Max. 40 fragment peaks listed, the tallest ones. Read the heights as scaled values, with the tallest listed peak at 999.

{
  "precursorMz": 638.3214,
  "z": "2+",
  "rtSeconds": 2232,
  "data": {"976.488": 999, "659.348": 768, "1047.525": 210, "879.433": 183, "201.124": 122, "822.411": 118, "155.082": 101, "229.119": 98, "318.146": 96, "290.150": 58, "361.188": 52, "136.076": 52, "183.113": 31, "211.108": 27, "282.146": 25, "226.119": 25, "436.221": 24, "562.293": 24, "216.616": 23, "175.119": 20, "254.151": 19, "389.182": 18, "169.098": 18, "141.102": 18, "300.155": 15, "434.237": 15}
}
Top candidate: EVAPGYPQSTAR
Confidence: high, 99%
Modified residues: none; Chemical formula: C55H86N16O19; Calculated mass: 1274.6255 Da; Mass error: +2.1 ppm; Bond coverage: 8 of 11; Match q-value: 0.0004; Protein's organism: Homo sapiens
Peak annotations:
| m/z | ion |
|---|---|
| 976.488 | y9 |
| 659.348 | y6 |
| 1047.525 | y10 |
| 879.433 | y8 |
| 201.124 | a2 |
| 822.411 | y7 |
| 155.082 | int PG |
| 229.119 | b2 |
| 318.146 | int PGY |
| 136.076 | Y immonium |
| 211.108 | b2-18 |
| 282.146 | b3-18 |
| 226.119 | int PQ |
| 436.221 | b5-18 |
| 562.293 | y5 |
| 175.119 | y1 |
| 389.182 | int YPQ |
| 169.098 | int AP |
| 141.102 | int AP-28 |
| 300.155 | b3 |
| 434.237 | y4 |

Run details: The sample was prepared from Homo sapiens. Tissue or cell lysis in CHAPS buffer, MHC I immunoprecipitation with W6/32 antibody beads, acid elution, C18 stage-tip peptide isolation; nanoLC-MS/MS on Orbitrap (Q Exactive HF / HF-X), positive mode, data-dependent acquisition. Conditions of this sample: extract: MHC class I immunoprecipitated peptides. A protease was not used on the sample before the peptides were measured.